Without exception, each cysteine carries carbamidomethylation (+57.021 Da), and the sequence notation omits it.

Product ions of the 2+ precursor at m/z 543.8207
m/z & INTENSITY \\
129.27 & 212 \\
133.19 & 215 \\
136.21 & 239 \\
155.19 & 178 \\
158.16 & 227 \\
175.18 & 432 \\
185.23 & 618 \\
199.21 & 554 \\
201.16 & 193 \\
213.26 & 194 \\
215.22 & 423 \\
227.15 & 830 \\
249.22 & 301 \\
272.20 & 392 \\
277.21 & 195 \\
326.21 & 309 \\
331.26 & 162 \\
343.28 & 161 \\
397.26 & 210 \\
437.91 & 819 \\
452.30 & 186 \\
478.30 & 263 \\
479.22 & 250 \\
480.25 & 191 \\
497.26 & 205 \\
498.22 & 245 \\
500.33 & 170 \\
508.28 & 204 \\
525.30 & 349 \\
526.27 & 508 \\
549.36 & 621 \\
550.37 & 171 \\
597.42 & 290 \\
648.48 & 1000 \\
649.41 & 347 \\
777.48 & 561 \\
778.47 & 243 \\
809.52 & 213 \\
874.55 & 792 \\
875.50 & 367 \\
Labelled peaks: 175.18 y1 +R | 331.26 y3 +VG | 478.30 y4 +F | 549.36 y5 +A | 648.48 y6 +V | 777.48 y7 +E | 874.55 y8 +P | 437.91 y8^2 | 213.26 b2 +LV | 158.16 y1-NH3 | 185.23 a2 | 550.37 y5 isotope | 649.41 y6 isotope | 778.47 y7 isotope | 875.50 y8 isotope
What it could be: {"LVPEVAFVGR": "firm"}
Molecular formula: C51H83N13O13; Calculated monoisotopic mass: 1085.6233 Da; Precursor mass error: +3.2 ppm; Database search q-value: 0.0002; From protein: G domain-containing protein (Tb08.26A17.870, Q57XB3); Protein positions: 245-254; Residues the ladder does not order: L1-V2, V8-G9

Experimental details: Species of origin: Trypanosoma brucei. Biotin labelling (100 µM, 20 min), mitochondrial isolation, streptavidin bead pulldown, SDS-aided on-bead precipitation and trypsin digestion; nano-LC on a 65 cm CSH C18 column, Orbitrap Fusion Lumos, DDA with HCD and ion trap MS2. Proteins were proteolysed with trypsin. Instrument: Orbitrap Fusion Lumos; fragmentation: HCD. Expect fragment mass errors of up to 0.5 m/z.